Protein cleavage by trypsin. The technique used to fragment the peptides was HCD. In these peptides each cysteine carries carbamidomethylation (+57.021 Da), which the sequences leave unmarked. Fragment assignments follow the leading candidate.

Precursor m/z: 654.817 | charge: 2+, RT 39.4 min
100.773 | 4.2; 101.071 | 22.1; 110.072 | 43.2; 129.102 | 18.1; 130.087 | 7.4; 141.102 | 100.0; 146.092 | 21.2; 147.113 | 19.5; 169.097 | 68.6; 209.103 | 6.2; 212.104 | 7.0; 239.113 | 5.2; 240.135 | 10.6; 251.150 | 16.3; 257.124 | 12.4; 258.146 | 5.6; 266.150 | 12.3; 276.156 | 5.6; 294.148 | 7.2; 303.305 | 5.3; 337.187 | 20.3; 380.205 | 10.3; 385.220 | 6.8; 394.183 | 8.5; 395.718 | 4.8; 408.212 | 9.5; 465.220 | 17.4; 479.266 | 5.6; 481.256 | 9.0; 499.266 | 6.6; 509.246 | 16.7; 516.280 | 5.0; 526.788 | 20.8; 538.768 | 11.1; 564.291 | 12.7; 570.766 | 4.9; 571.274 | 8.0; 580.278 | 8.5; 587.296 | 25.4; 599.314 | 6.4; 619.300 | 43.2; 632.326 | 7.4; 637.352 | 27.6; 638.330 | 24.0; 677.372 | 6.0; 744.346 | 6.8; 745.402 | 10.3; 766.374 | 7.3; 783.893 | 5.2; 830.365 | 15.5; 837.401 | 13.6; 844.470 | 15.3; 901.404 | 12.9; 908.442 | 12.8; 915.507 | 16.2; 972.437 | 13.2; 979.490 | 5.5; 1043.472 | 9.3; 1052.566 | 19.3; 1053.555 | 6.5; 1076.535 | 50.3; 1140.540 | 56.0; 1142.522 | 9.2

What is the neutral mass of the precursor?
Evaluating 2 × (m/z − 1.00728) gives 1307.619 Da.

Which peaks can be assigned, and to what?
147.113 y1 +K
294.148 y2 +M[Oxidation]
580.278 y5 +SQA
830.365 y7 +SY
901.404 y8 +A
972.437 y9 +A
1043.472 y10 +A
1140.540 y11 +P
570.766 y11++
619.300 y12++ +P
169.097 b2 +AP
266.150 b3 +P
337.187 b4 +A
479.266 b6 +AA
129.102 y1-H2O
130.087 y1-NH3
516.280 y5-CH4SO
766.374 y7-CH4SO
908.442 y9-CH4SO
979.490 y10-CH4SO
1076.535 y11-CH4SO
538.768 y11-CH4SO++
587.296 y12-CH4SO++
141.102 a2
240.135 internal PAA
101.071 Imm-Q

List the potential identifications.
APPAAASYSQAM[Oxidation]K (confidence 0.99)